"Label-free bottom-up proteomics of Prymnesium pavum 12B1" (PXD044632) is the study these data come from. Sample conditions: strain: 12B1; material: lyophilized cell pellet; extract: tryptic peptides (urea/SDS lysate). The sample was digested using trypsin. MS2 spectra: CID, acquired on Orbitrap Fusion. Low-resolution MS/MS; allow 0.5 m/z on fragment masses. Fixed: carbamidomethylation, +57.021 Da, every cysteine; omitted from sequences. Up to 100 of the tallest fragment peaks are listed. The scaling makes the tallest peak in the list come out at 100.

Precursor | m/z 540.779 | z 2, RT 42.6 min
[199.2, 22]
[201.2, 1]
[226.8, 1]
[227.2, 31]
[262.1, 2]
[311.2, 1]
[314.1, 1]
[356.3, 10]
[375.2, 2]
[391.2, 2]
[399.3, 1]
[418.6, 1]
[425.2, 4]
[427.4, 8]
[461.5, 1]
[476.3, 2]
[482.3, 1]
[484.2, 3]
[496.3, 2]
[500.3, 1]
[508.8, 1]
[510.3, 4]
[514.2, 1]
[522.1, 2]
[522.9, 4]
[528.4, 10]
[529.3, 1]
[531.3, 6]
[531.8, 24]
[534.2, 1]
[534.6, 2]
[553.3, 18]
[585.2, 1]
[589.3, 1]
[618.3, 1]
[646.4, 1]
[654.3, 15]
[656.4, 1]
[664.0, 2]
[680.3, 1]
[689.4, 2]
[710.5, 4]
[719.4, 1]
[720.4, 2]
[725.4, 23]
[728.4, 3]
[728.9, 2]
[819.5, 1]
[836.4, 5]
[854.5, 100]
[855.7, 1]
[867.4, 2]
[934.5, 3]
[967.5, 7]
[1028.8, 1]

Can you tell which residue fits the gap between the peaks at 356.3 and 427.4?
The residue matching the gap of 71.1 is alanine (A), residue mass 71.0.

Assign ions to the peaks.
mz,ion
262.1,y2
425.2,y3
496.3,y4
553.3,y5
654.3,y6
725.4,y7
854.5,y8
967.5,y9
484.2,y9²⁺
227.2,b2
356.3,b3
427.4,b4
528.4,b5
934.5,b9
836.4,y8-H2O
510.3,b5-H2O
199.2,a2
531.8,p-H2O²⁺
529.3,b5 M+1
855.7,y8 M+1

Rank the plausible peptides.
ILEATGAYDK 99%

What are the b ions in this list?
b2, b3, b4, b5 and b9.